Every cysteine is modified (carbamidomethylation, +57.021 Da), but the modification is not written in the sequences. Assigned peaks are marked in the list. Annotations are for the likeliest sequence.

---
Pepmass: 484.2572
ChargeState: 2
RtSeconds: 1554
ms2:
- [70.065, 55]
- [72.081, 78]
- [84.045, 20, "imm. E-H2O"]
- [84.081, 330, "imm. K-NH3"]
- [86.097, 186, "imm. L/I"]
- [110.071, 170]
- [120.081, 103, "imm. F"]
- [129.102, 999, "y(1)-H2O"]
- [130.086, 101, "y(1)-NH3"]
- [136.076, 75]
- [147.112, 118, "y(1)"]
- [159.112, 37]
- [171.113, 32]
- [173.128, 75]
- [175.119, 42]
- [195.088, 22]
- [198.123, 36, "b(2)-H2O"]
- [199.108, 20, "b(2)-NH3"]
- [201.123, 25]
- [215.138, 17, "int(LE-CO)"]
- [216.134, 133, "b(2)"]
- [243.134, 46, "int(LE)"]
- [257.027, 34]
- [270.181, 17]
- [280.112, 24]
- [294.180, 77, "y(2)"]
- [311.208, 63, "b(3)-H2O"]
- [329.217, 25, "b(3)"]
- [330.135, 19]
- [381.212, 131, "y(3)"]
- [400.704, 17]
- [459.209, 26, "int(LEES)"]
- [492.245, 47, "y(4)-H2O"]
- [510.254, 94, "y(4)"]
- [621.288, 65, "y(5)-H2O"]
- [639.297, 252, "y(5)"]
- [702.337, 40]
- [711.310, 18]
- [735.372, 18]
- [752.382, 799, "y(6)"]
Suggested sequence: SKLEESFK (high)
Chemical formula: C43H70N10O15
Calculated monoisotopic mass: 966.5022 Da
Error: -2.4 ppm
Matched intensity: 82%
Cleavages seen: 6 of 7
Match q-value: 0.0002
Protein: Spectrin alpha chain (A0A5K4F8H0)
Observed mass: 966.500 Da

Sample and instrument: Sample organism: Schistosoma mansoni. Conditions of this sample: material: esophageal fragment of adult worm; time: adult, 45 days after mouse infection. For digestion, trypsin was used. For these measurements the instrument was Q Exactive HF.